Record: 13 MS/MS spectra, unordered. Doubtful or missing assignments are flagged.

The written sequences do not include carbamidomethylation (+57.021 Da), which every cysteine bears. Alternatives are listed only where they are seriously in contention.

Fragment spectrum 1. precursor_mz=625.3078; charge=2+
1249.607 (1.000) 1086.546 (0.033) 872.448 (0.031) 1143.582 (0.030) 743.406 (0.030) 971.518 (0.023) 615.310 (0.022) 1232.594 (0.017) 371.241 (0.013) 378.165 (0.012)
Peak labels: 371.241 -> y3 +PVR; 615.310 -> y5 +DE; 743.406 -> y6 +K; 872.448 -> y7 +E; 971.518 -> y8 +V; 1086.546 -> y9 +D; 378.165 -> b3 +YDV; 1249.607 -> precursor
Leading candidate: YDVEKDEPVR (prob. 90%)

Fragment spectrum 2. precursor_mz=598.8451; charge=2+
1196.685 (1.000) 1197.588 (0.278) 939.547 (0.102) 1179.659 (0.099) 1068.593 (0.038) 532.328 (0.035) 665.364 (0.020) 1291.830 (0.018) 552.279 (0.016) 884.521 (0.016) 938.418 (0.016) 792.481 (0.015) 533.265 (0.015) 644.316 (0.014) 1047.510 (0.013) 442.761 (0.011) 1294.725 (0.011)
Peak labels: 532.328 -> y4; 792.481 -> y6 +FL; 939.547 -> y7 +F; 1068.593 -> y8 +E; 552.279 -> b4; 665.364 -> b5 +L; 1196.685 -> precursor
Leading candidate: KEFFLLIMR (prob. 90%)

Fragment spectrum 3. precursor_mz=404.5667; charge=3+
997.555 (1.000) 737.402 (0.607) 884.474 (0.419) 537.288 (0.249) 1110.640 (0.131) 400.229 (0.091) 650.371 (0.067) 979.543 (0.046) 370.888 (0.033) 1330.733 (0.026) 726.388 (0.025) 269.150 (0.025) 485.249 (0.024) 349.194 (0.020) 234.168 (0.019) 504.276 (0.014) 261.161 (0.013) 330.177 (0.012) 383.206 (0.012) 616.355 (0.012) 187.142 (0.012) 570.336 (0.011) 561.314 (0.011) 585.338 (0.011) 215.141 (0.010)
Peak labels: 400.229 -> y3 +QPR; 537.288 -> y4 +H; 269.150 -> y4++; 650.371 -> y5 +I; 737.402 -> y6 +S; 884.474 -> y7 +F; 997.555 -> y8 +I; 1110.640 -> y9 +I; 370.888 -> y9+++; 215.141 -> b2 +TI; 383.206 -> y3-NH3; 979.543 -> y8-H2O; 187.142 -> a2; 261.161 -> internal IF; 485.249 -> internal FSIH
Leading candidate: TIIFSIHQPR (prob. 99%)

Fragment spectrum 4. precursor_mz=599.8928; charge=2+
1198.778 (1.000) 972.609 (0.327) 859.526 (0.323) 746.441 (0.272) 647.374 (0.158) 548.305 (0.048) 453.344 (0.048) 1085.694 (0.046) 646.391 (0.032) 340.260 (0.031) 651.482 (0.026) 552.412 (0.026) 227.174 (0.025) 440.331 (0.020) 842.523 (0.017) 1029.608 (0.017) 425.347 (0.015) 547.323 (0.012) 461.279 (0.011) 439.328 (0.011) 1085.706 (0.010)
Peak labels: 548.305 -> y5; 647.374 -> y6 +V; 746.441 -> y7 +V; 859.526 -> y8 +L; 972.609 -> y9 +I; 1085.694 -> y10 +L; 227.174 -> b2 +IL; 340.260 -> b3 +I; 453.344 -> b4 +L; 552.412 -> b5 +V; 651.482 -> b6 +V; 425.347 -> a4; 1198.778 -> precursor; 439.328 -> internal LILV
Leading candidate: ILILVVSADKK (prob. 99%)

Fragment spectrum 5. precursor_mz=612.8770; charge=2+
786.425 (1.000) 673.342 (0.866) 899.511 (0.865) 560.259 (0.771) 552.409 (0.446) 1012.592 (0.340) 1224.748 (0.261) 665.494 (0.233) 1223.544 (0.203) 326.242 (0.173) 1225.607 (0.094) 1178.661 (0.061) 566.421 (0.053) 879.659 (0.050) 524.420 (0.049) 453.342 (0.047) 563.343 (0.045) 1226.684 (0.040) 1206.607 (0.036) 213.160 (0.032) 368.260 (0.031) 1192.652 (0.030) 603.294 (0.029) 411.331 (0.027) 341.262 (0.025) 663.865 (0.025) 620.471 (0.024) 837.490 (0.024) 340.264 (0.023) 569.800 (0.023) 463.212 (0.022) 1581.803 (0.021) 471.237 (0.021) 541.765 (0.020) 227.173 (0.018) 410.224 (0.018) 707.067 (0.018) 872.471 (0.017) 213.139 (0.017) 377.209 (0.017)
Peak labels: 560.259 -> y4; 673.342 -> y5 +I; 786.425 -> y6 +I; 899.511 -> y7 +L; 1012.592 -> y8 +I; 563.343 -> y9++ +L; 213.160 -> b2 +VL; 326.242 -> b3 +I; 552.409 -> b5 +LI; 665.494 -> b6 +I; 1224.748 -> precursor; 227.173 -> internal LI; 453.342 -> internal LILI
Leading candidate: VLILIIPQCR (prob. 99%)

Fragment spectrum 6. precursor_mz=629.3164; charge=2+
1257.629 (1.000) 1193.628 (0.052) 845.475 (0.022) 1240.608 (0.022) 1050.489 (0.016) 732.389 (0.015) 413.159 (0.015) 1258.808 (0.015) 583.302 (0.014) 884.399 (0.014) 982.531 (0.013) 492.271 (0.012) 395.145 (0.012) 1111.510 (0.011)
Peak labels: 732.389 -> y6; 845.475 -> y7 +L; 982.531 -> y8 +H; 413.159 -> b3 +M(+15.99)QH; 884.399 -> b7; 1111.510 -> b9 +LN; 395.145 -> b3-H2O; 1257.629 -> precursor
Leading candidate: M(+15.99)QHLEQTLNK (prob. 90%)

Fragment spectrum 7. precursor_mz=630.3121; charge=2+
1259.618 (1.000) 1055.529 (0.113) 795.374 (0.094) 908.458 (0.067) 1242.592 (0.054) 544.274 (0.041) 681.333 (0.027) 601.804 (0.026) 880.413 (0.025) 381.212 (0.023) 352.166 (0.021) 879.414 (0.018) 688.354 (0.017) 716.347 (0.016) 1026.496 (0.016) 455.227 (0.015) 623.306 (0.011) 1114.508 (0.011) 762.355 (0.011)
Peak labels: 381.212 -> y3 +FSK; 544.274 -> y4 +Y; 681.333 -> y5 +H; 795.374 -> y6 +N; 908.458 -> y7 +L; 1055.529 -> y8 +F; 601.804 -> y9++ +F; 352.166 -> b3 +GFF; 716.347 -> b6 +LNH; 879.414 -> b7 +Y; 1026.496 -> b8 +F; 688.354 -> a6; 1259.618 -> precursor
Leading candidate: GFFLNHYFSK (prob. 99%)

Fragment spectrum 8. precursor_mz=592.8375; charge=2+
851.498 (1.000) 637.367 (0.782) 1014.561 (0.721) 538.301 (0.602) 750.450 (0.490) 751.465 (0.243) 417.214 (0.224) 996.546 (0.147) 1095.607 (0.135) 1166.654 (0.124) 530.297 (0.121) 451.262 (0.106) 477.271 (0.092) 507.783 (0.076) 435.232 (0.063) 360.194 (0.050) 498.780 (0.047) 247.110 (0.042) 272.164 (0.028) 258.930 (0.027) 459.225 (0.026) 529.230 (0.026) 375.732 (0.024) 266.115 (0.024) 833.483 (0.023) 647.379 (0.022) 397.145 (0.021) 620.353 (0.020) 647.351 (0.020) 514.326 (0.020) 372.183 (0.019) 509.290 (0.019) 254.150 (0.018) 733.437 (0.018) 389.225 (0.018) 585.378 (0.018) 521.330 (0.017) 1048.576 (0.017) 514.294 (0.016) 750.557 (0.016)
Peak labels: 451.262 -> y3 +LYR; 538.301 -> y4 +S; 637.367 -> y5 +V; 750.450 -> y6 +L; 375.732 -> y6++; 851.498 -> y7 +T; 1014.561 -> y8 +Y; 507.783 -> y8++; 435.232 -> b4; 647.379 -> b6 +LV; 620.353 -> y5-NH3; 733.437 -> y6-NH3; 833.483 -> y7-H2O; 996.546 -> y8-H2O; 498.780 -> y8-H2O++; 1095.607 -> y9-H2O; 417.214 -> b4-H2O; 530.297 -> b5-H2O; 477.271 -> internal VYTL
Leading candidate: AVYTLVSLYR (prob. 99%)

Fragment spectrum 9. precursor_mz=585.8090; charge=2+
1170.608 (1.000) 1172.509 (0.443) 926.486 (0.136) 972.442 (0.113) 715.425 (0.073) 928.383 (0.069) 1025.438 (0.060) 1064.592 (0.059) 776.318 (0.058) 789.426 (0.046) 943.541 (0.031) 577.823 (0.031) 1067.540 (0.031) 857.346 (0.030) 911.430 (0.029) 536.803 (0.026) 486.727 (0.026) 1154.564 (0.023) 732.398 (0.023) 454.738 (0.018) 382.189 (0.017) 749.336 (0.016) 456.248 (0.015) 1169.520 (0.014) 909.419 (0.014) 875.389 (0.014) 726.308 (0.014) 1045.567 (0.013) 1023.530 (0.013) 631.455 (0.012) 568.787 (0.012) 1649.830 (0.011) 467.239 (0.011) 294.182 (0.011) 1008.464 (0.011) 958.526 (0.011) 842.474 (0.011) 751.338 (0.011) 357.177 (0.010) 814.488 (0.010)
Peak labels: 732.398 -> y6; 789.426 -> y7 +G; 926.486 -> y8 +H; 382.189 -> b3 +MIH; 911.430 -> b8; 1170.608 -> precursor
Leading candidate: MIHGNPFNLK (prob. 90%)

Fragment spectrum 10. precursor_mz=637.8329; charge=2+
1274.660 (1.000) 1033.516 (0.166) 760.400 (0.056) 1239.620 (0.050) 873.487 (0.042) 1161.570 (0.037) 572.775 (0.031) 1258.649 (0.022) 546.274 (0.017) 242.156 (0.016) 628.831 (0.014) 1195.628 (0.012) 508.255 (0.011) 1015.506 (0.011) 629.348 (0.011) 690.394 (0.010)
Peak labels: nothing assigned
Leading candidate: unidentified

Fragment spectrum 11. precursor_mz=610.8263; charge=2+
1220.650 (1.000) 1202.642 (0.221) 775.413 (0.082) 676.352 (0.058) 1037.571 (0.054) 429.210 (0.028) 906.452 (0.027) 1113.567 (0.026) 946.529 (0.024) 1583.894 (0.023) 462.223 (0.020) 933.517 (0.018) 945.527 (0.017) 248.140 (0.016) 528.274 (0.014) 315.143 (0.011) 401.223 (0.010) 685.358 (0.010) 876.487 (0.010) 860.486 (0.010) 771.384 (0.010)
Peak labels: 462.223 -> y4; 676.352 -> y6 +TI; 775.413 -> y7 +V; 945.527 -> y9 +GI; 315.143 -> b3-H2O; 429.210 -> b4-NH3; 528.274 -> b5-NH3; 248.140 -> a2; 1220.650 -> precursor
Leading candidate: QFGIVTIGEEK (prob. 90%)

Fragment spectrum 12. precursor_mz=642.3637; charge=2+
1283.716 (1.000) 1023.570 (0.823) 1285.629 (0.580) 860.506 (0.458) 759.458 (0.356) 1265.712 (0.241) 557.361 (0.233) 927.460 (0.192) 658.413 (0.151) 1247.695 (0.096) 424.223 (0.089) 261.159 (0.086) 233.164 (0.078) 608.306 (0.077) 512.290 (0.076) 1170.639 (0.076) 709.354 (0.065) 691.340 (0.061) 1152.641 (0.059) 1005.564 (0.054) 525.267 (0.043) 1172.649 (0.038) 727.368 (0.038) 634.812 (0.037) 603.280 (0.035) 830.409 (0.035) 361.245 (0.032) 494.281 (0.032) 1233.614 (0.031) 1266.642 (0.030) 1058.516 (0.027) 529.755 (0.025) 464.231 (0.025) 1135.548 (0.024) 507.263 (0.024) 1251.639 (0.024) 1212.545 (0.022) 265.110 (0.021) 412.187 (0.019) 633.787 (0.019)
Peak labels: nothing assigned
Leading candidate: unidentified

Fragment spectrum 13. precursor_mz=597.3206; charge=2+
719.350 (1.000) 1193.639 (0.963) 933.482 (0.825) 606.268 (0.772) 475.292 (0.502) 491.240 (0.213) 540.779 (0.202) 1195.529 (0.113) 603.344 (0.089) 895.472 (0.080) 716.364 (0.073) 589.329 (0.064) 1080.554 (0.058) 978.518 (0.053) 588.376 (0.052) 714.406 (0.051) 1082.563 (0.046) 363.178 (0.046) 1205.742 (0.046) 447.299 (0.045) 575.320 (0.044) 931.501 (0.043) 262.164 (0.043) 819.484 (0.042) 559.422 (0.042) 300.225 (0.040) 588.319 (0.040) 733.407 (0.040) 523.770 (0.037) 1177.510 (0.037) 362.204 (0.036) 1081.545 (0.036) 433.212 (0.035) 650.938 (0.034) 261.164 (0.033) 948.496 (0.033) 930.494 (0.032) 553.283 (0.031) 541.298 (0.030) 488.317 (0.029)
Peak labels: nothing assigned
Leading candidate: unidentified

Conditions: Species: Mus musculus. For digestion, trypsin was used. The instrument used was timsTOF Pro. Charge deconvolution was applied to those fragments whose charge was readable.